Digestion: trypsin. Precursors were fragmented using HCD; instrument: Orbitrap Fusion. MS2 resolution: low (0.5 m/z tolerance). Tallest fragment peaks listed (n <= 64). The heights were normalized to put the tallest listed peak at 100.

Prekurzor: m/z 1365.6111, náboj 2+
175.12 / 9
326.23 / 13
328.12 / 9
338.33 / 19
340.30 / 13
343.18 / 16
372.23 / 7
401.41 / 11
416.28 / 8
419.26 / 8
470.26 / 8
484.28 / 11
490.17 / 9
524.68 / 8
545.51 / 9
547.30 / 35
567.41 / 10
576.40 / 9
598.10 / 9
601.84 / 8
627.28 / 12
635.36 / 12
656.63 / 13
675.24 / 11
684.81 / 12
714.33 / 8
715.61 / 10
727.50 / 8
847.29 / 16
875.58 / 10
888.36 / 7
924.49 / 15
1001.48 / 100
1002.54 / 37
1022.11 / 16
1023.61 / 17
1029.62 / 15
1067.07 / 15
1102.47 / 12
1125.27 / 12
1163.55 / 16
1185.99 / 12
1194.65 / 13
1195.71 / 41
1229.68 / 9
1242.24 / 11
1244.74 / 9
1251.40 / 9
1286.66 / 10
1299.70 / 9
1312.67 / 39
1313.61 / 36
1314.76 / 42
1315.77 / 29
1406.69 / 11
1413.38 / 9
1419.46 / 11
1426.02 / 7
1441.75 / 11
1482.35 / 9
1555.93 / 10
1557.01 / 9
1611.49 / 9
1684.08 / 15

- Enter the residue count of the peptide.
  Its length is 27 residues.

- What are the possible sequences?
  1. TEEAAADGGGGMQNEPLTPGYHGFPAR [confident]

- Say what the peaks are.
  m/z 175.12: y1
m/z 326.23: y3-NH3
m/z 343.18: y3
m/z 484.28: b5-H2O
m/z 490.17: y4
m/z 547.30: y5
m/z 847.29: y7
m/z 888.36: a11
m/z 1001.48: y9
m/z 1002.54: y9+i
m/z 1022.11: y20²⁺
m/z 1102.47: y10
m/z 1194.65: b24²⁺
m/z 1312.67: y12
m/z 1313.61: y12+i
m/z 1441.75: y13

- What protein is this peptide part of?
  Isoform 6 of RNA binding protein fox-1 homolog 2 (RBFOX2, O43251-6), residues 50 to 76.

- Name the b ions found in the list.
  b24.